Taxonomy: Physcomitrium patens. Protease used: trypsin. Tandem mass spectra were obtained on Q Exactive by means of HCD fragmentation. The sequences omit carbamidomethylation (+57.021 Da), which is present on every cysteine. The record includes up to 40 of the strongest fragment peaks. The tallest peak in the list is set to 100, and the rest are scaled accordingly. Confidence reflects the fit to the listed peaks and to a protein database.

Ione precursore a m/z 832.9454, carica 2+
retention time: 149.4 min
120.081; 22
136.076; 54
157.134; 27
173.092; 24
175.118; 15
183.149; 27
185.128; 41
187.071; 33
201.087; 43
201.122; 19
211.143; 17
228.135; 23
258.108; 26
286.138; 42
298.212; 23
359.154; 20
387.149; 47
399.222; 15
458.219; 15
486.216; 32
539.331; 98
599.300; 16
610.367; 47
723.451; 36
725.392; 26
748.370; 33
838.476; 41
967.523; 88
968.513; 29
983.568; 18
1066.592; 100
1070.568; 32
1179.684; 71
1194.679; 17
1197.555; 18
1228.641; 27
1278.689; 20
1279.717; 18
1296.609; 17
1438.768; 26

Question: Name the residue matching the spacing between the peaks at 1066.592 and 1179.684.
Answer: The two peaks differ by 113.092; this matches leucine or isoleucine (L/I), residue mass 113.084.

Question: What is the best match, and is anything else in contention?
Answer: AEGEVIVEDIAPGPLR
Confidence: almost certain, 99%
Other candidates: -

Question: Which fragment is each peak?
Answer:
m/z 157.134: int. IA-CO
m/z 173.092: a2
m/z 175.118: y1
m/z 183.149: int. PL-CO
m/z 185.128: int. IA
m/z 187.071: int. EG
m/z 201.087: b2
m/z 211.143: int. PL
m/z 258.108: b3
m/z 286.138: int. GEV
m/z 359.154: a4
m/z 387.149: b4
m/z 399.222: int. GEVI
m/z 486.216: b5
m/z 539.331: y5
m/z 599.300: b6
m/z 610.367: y6
m/z 723.451: y7
m/z 838.476: y8
m/z 967.523: y9
m/z 1066.592: y10
m/z 1179.684: y11

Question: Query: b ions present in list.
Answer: b2, b3, b4, b5 and b6.

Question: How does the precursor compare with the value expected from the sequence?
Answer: Taking 832.9463 as the calculated m/z, the error equals -1.1 ppm.

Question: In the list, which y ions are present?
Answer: y1, y5, y6, y7, y8, y9, y10 and y11.